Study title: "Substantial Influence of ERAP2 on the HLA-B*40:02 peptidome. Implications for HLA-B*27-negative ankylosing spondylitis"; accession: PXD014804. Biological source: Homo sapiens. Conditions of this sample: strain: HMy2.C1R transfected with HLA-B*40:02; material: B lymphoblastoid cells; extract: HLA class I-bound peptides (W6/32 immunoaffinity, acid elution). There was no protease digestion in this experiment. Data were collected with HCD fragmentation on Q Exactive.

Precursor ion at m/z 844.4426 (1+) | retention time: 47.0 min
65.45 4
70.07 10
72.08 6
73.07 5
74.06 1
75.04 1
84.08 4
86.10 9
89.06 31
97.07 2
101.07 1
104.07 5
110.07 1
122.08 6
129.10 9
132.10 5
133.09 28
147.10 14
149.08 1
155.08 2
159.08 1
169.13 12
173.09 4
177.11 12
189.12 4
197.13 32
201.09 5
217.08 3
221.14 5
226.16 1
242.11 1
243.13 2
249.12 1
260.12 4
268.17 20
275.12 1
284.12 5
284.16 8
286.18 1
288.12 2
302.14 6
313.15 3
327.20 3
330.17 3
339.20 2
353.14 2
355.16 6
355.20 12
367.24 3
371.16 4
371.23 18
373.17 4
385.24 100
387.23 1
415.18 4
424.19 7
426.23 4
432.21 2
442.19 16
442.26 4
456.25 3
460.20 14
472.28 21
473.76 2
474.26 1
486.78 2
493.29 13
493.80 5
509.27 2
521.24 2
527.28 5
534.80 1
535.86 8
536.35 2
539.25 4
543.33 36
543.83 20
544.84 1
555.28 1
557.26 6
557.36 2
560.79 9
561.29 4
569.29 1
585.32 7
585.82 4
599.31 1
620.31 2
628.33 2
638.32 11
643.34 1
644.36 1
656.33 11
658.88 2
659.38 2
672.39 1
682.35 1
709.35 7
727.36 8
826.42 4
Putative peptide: AETASPVAV, confident
Modifications: none | Formula: C36H61N9O14 | Mass error: +1.8 ppm | Intensity explained: 43% | Cleavages seen: 7 of 8 | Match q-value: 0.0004 | Source protein: Pericentriolar material 1 protein (PCM1, Q15154) | Residues: 857-865 | Organism: Homo sapiens | Residues the ladder does not order: A1-E2
Identified fragments: 70.07 imm P; 72.08 imm V; 74.06 imm T; 173.09 a2; 189.12 y2; 201.09 b2; 242.11 int(TAS-H2O); 260.12 int(TAS); 268.17 int(PVA); 284.16 int(SPV); 302.14 b3; 355.16 b4-H2O; 355.20 int(ASPV); 367.24 y4-H2O; 373.17 b4; 385.24 y4; 432.21 a5; 442.19 b5-H2O; 460.20 b5; 472.28 y5; 539.25 b6-H2O; 557.26 b6; 628.33 a7; 638.32 b7-H2O; 644.36 y7; 656.33 b7; 709.35 b8-H2O; 727.36 b8; 826.42 precursor-H2O